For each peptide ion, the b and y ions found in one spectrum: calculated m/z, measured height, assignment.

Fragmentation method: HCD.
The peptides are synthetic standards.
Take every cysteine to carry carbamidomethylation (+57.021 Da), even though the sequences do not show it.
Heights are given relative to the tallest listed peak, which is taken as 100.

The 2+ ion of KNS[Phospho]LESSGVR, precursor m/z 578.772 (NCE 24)
175.1190	35	y1
243.1452	74	b2
274.1874	4	y2
331.2088	14	y3
410.1435	32	b3
418.2408	25	y4
505.2729	93	y5
514.7241	12	y9 2+
634.3155	100	y6
652.2702	33	b5
739.3022	7	b6
747.3995	91	y7
826.3342	3	b7
883.3557	4	b8
914.3979	51	y8
982.4241	16	b9
1028.4408	70	y9

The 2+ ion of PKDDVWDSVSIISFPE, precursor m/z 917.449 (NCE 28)
148.0604	1	y1
226.1550	1	b2
245.1132	100	y2
392.1816	12	y3
479.2137	1	y4
555.2773	3	b5
565.2617	1	b10 2+
592.2977	1	y5
621.8037	3	b11 2+
678.3457	2	b12 2+
705.3818	2	y6
721.8618	3	b13 2+
741.3566	4	b6
795.3959	2	b14 2+
856.3835	5	b7
943.4156	2	b8
1042.4840	6	b9
1129.5160	4	b10
1242.6001	7	b11
1355.6842	11	b12
1442.7162	5	b13
1589.7845	17	b14

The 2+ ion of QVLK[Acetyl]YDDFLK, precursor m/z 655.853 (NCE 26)
147.1128	13	y1
228.1343	21	b2
260.1969	8	y2
341.2183	21	b3
407.2653	10	y3
485.7477	22	y7 2+
511.3239	3	b4
522.2922	12	y4
542.2897	46	y8 2+
591.8239	2	y9 2+
637.3192	26	y5
800.3825	100	y6
904.4411	2	b7
970.4880	44	y7
1051.5095	1	b8
1083.5721	66	y8
1164.5935	1	b9
1182.6405	3	y9

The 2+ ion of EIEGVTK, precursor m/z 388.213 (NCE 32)
147.1128	45	y1
243.1339	3	b2
248.1605	100	y2
347.2289	10	y3
404.2504	64	y4
533.2930	59	y5
646.3770	3	y6